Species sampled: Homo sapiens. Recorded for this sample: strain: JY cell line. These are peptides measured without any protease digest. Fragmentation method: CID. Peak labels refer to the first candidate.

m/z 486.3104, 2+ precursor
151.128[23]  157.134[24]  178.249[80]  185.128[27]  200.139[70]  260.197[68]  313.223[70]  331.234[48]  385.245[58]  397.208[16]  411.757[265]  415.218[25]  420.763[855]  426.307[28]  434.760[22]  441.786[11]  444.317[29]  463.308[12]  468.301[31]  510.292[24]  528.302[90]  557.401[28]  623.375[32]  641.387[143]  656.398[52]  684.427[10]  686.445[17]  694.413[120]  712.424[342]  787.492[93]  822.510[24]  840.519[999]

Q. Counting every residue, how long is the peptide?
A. Length: 9 residues.

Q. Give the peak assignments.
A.
260.197 y2
331.234 y3
444.317 y4
557.401 y5
686.445 y6
787.492 y7
185.128 b2
415.218 b4
528.302 b5
641.387 b6
712.424 b7
840.519 b8
420.763 b8++
313.223 y3-H2O
426.307 y4-H2O
385.245 y7-H2O++
441.786 y8-H2O++
397.208 b4-H2O
510.292 b5-H2O
623.375 b6-H2O
694.413 b7-H2O
822.510 b8-H2O
411.757 b8-H2O++
157.134 a2
684.427 a7
200.139 internal-AK

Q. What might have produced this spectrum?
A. ALTELLAKI
ID confidence: 99%
Also possible: none

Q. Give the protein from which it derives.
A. G1/S-specific cyclin-D2 (CCND2, P30279), residues 227 to 235.